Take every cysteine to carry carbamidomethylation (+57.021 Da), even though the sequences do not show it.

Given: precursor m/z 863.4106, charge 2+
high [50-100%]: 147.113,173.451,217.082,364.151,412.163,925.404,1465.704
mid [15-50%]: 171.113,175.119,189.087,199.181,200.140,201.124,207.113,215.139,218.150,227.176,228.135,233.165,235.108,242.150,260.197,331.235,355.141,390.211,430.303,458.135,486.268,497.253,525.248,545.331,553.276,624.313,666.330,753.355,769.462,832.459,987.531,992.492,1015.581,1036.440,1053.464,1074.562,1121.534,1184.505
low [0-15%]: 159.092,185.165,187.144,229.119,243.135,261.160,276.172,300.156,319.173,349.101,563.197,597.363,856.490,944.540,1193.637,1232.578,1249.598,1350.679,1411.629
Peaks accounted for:
  147.113 y1
  218.150 y2
  331.235 y3
  430.303 y4
  545.331 y5
  832.459 y8
  992.492 y9
  1121.534 y10
  1249.598 y11
  217.082 b2
  364.151 b3
  200.140 y2-H2O
  201.124 y2-NH3
  189.087 a2
  349.101 int. CGM
Peptide call: SEFLQECGMVDVIAK 0.99
PTMs: only the fixed ones
Monoisotopic mass: 1724.8113 Da
Precursor error: -2.7 ppm
Cleavages seen: 11 of 14
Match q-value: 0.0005
Protein's organism: Fusobacterium nucleatum
Precursor neutral mass: 1724.807 Da
Residues the ladder does not order: S1-E2, G8-V10

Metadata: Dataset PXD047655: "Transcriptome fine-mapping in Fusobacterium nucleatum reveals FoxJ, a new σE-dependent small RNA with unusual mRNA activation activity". The sample was prepared from Fusobacterium nucleatum subsp. nucleatum ATCC 23726. Protease: trypsin. For these measurements the instrument was Orbitrap Fusion and fragmentation was done by HCD.